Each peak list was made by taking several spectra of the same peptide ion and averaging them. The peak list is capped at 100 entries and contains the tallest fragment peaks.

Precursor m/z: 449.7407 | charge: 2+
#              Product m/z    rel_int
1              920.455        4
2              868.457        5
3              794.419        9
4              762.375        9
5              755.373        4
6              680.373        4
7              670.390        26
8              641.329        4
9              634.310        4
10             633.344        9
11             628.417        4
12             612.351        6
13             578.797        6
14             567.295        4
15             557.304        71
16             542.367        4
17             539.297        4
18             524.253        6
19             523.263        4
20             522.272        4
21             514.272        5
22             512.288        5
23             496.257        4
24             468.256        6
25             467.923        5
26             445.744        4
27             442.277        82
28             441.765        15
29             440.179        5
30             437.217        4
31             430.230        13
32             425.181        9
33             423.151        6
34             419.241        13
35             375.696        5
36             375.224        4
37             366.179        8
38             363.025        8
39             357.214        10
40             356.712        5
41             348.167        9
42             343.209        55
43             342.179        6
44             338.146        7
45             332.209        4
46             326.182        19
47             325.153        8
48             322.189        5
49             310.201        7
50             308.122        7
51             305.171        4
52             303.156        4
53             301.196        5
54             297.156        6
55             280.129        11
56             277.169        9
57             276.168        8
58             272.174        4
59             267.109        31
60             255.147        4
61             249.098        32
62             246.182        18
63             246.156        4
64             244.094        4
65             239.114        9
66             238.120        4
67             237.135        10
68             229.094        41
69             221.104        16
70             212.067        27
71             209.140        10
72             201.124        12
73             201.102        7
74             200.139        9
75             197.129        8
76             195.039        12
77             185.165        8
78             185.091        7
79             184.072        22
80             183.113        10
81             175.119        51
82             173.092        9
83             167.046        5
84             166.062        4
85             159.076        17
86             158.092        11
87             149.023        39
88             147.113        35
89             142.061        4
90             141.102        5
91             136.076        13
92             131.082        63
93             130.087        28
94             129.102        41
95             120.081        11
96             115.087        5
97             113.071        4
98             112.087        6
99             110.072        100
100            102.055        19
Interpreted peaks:
175.119 y1 +R
246.156 y2 +A
343.209 y3 +P
442.277 y4 +V
557.304 y5 +D
670.390 y6 +I
229.094 b2 +NN
342.179 b3 +I
158.092 y1-NH3
326.182 y3-NH3
539.297 y5-H2O
212.067 b2-NH3
325.153 b3-NH3
440.179 b4-NH3
112.087 Imm-R-NH3
Best match: NNIDVPAR, high, 99%
Modifications: none | Matched intensity: 31% | Protein: Type I restriction enzyme EcoKI endonuclease subunit (hsdR, P08956) | Taxon: Escherichia coli

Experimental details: The sample was prepared from Escherichia coli. How were the ions fragmented? By HCD.